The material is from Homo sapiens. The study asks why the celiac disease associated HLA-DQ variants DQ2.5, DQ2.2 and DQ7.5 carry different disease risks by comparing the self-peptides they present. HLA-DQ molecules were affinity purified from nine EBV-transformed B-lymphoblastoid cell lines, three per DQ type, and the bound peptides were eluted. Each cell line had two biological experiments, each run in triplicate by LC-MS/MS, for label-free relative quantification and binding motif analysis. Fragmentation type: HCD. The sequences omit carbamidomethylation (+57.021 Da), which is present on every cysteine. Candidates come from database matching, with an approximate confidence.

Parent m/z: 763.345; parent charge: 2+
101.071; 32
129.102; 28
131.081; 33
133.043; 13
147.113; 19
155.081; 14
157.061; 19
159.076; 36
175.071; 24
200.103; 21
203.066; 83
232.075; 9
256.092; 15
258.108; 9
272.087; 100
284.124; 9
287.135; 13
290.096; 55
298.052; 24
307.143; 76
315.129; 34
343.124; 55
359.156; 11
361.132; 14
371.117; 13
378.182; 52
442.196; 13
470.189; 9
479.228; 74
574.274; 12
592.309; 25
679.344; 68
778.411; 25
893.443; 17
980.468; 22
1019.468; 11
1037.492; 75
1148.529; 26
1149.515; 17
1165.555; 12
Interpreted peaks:
Q immonium 101.071
y1-H2O+ 129.102
SA-CO internal 131.081
C(cam) immonium 133.043
y1+ 147.113
SA internal 159.076
a2+ 175.071
AQ internal 200.103
b2+ 203.066
AC internal 232.075
b3-H2O+ 272.087
SAQ internal 287.135
b3+ 290.096
y2+ 307.143
b4-H2O+ 343.124
GSDV internal 359.156
b4+ 361.132
y3+ 378.182
y4+ 479.228
y11-H2O++ 574.274
y5+ 592.309
y6+ 679.344
y7+ 778.411
y8+ 893.443
y9+ 980.468
y10-H2O+ 1019.468
y10+ 1037.492
y11+ 1165.555
Shortlist:
1) SDSAQGSDVSLTACK | very strong, 99%
Modifications: only the fixed ones | Elemental formula: C59H100N18O27S | Share of listed intensity explained: 84% | Cleavages seen: 13 of 14 | Source protein: HLA class I histocompatibility antigen, A alpha chain (HLA-A, P04439) | Position in protein: 350-364 | Protein's organism: Homo sapiens | Precursor neutral mass: 1524.675 Da